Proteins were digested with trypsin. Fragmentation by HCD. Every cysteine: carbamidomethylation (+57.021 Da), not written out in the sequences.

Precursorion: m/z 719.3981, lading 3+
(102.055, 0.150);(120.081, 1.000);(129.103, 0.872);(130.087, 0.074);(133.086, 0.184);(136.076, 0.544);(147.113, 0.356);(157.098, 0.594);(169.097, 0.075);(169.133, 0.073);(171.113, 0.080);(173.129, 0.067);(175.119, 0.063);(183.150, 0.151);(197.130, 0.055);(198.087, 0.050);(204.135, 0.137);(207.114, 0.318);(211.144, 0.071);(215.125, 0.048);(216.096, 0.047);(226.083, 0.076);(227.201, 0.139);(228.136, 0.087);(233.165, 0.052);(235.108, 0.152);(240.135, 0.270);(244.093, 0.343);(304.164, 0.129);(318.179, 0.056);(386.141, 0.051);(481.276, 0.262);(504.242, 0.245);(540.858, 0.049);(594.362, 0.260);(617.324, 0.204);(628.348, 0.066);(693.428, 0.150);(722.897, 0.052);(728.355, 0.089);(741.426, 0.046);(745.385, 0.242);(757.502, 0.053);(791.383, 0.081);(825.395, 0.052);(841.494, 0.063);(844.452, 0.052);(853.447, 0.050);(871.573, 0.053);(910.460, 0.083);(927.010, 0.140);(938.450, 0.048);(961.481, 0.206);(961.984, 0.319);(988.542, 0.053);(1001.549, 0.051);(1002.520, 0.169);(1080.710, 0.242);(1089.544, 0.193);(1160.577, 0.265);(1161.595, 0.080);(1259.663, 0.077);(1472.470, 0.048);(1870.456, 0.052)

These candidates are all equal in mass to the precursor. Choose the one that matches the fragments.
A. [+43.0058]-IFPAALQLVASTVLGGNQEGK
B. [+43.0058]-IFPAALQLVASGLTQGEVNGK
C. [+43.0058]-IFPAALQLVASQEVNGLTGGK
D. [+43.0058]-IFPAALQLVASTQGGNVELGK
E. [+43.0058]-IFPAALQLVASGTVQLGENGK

[+43.0058]-IFPAALQLVASGTVQLGENGK (E).

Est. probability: 99%
Peak assignments: 120.081 F immonium, 129.103 a1, 157.098 b1, 147.113 y1, 244.093 int EN, 240.135 int PAA, 1160.577 y12, 481.276 int PAALQ, 594.362 int PAALQL, 504.242 y5, 745.385 y7, 617.324 y6, 1089.544 y11, 1002.520 y10, 102.055 E immonium, 927.010 y19++, 204.135 y2, 304.164 b2, 728.355 y7-NH3, 228.136 int VQ, 171.113 int VA, 1259.663 y13, 226.083 int EN-H2O, 169.097 int PA, 130.087 y1-NH3, 318.179 y3, 844.452 y8, 198.087 int ASG-H2O, 216.096 int ASG